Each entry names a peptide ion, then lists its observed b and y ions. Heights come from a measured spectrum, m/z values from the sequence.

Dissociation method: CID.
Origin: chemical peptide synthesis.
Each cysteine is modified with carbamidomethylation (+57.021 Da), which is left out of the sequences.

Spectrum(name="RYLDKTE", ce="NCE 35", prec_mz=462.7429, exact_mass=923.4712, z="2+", ms2=[(148.060, 11, "y1"), (249.108, 35, "y2"), (320.172, 1, "b2"), (338.692, 2, "b5^2"), (377.203, 12, "y3"), (384.692, 11, "y6^2"), (389.216, 31, "b6^2"), (433.256, 11, "b3"), (492.230, 2, "y4"), (548.283, 37, "b4"), (676.378, 100, "b5"), (768.377, 2, "y6"), (777.425, 6, "b6")])

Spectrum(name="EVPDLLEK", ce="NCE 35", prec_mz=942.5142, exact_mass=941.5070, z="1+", ms2=[(276.155, 1, "y2"), (326.171, 13, "b3"), (389.239, 9, "y3"), (502.324, 28, "y4"), (554.282, 5, "b5"), (617.350, 1, "y5"), (667.366, 16, "b6"), (714.403, 100, "y6"), (796.409, 16, "b7"), (813.472, 13, "y7")])

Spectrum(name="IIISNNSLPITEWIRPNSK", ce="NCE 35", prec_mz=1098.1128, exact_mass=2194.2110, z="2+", ms2=[(427.292, 2, "b4"), (445.241, 6, "y4"), (601.342, 13, "y5"), (655.377, 2, "b6"), (670.870, 2, "y11^2"), (714.426, 7, "y6"), (727.412, 1, "y12^2"), (742.409, 5, "b7"), (827.949, 3, "y14^2"), (855.493, 4, "b8"), (875.996, 2, "b15^2"), (884.971, 5, "y15^2"), (900.505, 21, "y7"), (924.523, 1, "b16^2"), (928.487, 19, "y16^2"), (952.546, 2, "b9"), (981.544, 1, "b17^2"), (985.029, 14, "y17^2"), (1025.060, 4, "b18^2"), (1029.548, 8, "y8"), (1041.571, 4, "y18^2"), (1065.630, 3, "b10"), (1130.595, 16, "y9"), (1166.678, 1, "b11"), (1243.679, 3, "y10"), (1295.721, 2, "b12"), (1340.732, 100, "y11"), (1453.816, 9, "y12"), (1481.800, 2, "b13"), (1540.848, 10, "y13"), (1594.884, 3, "b14"), (1654.891, 4, "y14"), (1750.985, 13, "b15"), (1768.934, 2, "y15"), (1855.966, 3, "y16")])

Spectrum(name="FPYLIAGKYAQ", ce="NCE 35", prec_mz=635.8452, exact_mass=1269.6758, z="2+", ms2=[(218.114, 15, "y2"), (245.128, 30, "b2"), (375.711, 55, "y7^2"), (381.177, 15, "y3"), (408.192, 40, "b3"), (432.253, 5, "y8^2"), (509.272, 20, "y4"), (513.785, 20, "y9^2"), (521.276, 100, "b4"), (527.292, 10, "b9^2"), (562.311, 60, "y10^2"), (562.811, 30, "b10^2"), (566.293, 80, "y5"), (705.397, 80, "b6"), (750.414, 65, "y7"), (762.419, 15, "b7"), (863.499, 20, "y8"), (890.513, 15, "b8"), (1026.562, 25, "y9"), (1053.577, 15, "b9"), (1123.615, 10, "y10"), (1124.614, 30, "b10")])

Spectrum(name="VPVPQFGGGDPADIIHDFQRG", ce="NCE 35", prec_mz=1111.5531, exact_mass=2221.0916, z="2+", ms2=[(507.267, 10, "y4"), (622.294, 6, "y5"), (634.823, 2, "y11^2"), (668.377, 2, "b6"), (725.398, 1, "b7"), (759.353, 16, "y6"), (800.910, 2, "b16^2"), (839.441, 2, "b9"), (851.403, 5, "y16^2"), (872.437, 10, "y7"), (915.432, 1, "y17^2"), (931.957, 3, "b18^2"), (954.468, 54, "b10"), (963.958, 100, "y18^2"), (985.521, 24, "y8"), (995.987, 2, "b19^2"), (1013.492, 12, "y19^2"), (1051.521, 7, "b11"), (1062.019, 5, "y20^2"), (1074.037, 4, "b20^2"), (1100.548, 3, "y9"), (1171.585, 1, "y10"), (1237.585, 11, "b13"), (1268.638, 90, "y11"), (1350.669, 4, "b14"), (1383.665, 3, "y12"), (1440.687, 3, "y13"), (1463.753, 5, "b15"), (1497.708, 3, "y14"), (1554.729, 10, "y15"), (1600.812, 4, "b16"), (1701.798, 5, "y16"), (1715.839, 7, "b17"), (1926.909, 4, "y18")])

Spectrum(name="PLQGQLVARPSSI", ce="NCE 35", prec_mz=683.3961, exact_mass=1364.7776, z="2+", ms2=[(219.134, 1, "y2"), (339.203, 2, "b3"), (396.224, 3, "b4"), (403.219, 54, "y4"), (482.290, 3, "b9^2"), (524.283, 4, "b5"), (530.817, 1, "b10^2"), (559.320, 29, "y5"), (574.333, 2, "b11^2"), (617.849, 18, "b12^2"), (630.357, 29, "y6"), (637.367, 11, "b6"), (729.425, 18, "y7"), (736.435, 16, "b7"), (807.472, 23, "b8"), (842.509, 9, "y8"), (963.573, 100, "b9"), (970.568, 4, "y9"), (1027.589, 10, "y10"), (1147.658, 1, "b11")])

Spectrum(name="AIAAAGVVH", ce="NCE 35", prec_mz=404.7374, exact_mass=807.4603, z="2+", ms2=[(156.077, 3, "y1"), (185.128, 37, "b2"), (255.145, 3, "y2"), (256.166, 13, "b3"), (312.677, 6, "y7^2"), (327.203, 18, "b4"), (354.214, 3, "y3"), (369.219, 2, "y8^2"), (398.240, 25, "b5"), (411.235, 25, "y4"), (455.261, 2, "b6"), (482.272, 21, "y5"), (553.309, 19, "y6"), (554.330, 7, "b7"), (624.346, 100, "y7"), (653.398, 1, "b8")])

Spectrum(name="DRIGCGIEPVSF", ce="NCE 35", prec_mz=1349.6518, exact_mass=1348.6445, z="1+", ms2=[(659.293, 1, "b6"), (772.377, 2, "b7"), (901.420, 31, "b8"), (1097.541, 2, "b10"), (1184.573, 16, "b11"), (1234.625, 100, "y11")])